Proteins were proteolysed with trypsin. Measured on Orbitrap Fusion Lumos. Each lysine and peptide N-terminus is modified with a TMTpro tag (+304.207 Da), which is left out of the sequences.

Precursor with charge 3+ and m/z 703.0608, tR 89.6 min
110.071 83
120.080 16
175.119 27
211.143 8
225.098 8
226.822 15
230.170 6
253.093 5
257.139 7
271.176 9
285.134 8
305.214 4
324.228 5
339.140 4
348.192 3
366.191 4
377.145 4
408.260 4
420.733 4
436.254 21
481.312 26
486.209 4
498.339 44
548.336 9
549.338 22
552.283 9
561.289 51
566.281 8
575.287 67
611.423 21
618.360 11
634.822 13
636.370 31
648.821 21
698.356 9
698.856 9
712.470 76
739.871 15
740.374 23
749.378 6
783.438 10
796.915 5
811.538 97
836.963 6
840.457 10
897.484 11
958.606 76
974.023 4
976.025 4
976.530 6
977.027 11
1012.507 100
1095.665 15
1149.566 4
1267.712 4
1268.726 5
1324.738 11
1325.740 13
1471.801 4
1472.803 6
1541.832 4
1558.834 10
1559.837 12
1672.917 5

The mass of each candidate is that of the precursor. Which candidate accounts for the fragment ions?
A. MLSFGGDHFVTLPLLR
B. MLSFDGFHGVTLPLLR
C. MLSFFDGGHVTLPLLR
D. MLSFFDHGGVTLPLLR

Candidate A: MLSFGGDHFVTLPLLR. For the b and y ions, the match counts are 23 for A, 14 for B, 14 for C and 14 for D.

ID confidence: very high, 99%
Matched peaks:
110.071	imm. H
120.080	imm. F
175.119	y1
211.143	int. LP
225.098	int. DH-CO
253.093	int. DH
257.139	int. HF-CO
271.176	y2-NH3
285.134	int. HF
305.214	whole tag
324.228	int. LPL
348.192	int. LSF
377.145	int. FGGD
408.260	a1
436.254	b1
481.312	y4-NH3
498.339	y4
548.336	y9 2+
549.338	b2
566.281	b8-H2O 2+
575.287	b8 2+
611.423	y5
618.360	b3-H2O
636.370	b3
648.821	b9 2+
698.356	b10 2+
698.856	b10 2+ 13C
712.470	y6
739.871	b11-H2O 2+
740.374	b11-H2O 2+ 13C
783.438	b4
811.538	y7
840.457	b5
897.484	b6
958.606	y8
1012.507	b7
1095.665	y9
1149.566	b8
1267.712	y11
1324.738	y12
1325.740	y12 13C
1471.801	y13
1472.803	y13 13C
1558.834	y14
1559.837	y14 13C